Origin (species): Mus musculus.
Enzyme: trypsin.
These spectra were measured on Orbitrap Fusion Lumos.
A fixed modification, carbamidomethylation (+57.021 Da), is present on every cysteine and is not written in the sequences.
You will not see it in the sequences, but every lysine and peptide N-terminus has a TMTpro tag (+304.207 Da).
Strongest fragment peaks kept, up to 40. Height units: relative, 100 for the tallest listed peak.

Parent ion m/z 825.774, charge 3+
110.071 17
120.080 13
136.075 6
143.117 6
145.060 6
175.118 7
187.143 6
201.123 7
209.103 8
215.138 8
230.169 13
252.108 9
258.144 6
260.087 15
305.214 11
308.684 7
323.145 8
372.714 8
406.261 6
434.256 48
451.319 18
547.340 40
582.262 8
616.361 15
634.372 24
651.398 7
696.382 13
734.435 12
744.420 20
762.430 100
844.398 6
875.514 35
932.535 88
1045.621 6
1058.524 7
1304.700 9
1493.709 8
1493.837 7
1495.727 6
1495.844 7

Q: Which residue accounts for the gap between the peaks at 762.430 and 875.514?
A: Delta = 113.084; match: leucine or isoleucine (L/I) (residue mass 113.084).

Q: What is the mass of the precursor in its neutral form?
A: 2474.300 Da = 3 × (m/z − 1.00728).

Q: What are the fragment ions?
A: y8 (844.40), y10 (1058.52), b1 (434.26), b2 (547.34), b3 (634.37), b4 (762.43), b5 (875.51), b6 (932.54), b7 (1045.62), b10 (1304.70), b3-H2O (616.36), b4-H2O (744.42), a1 (406.26), a4 (734.44), internal-SG (145.06), internal-IT-CO (187.14), internal-IS (201.12), internal-HA (209.10), internal-IT (215.14), internal-NH (252.11), internal-GIS (258.14), internal-SGD (260.09), internal-ANH (323.15), imm. H (110.07), cleaved tag (305.21)

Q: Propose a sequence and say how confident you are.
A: EISQLGISGDITLTSANHAMI
Est. probability: 0.99

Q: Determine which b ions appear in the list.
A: b1, b2, b3, b4, b5, b6, b7 and b10.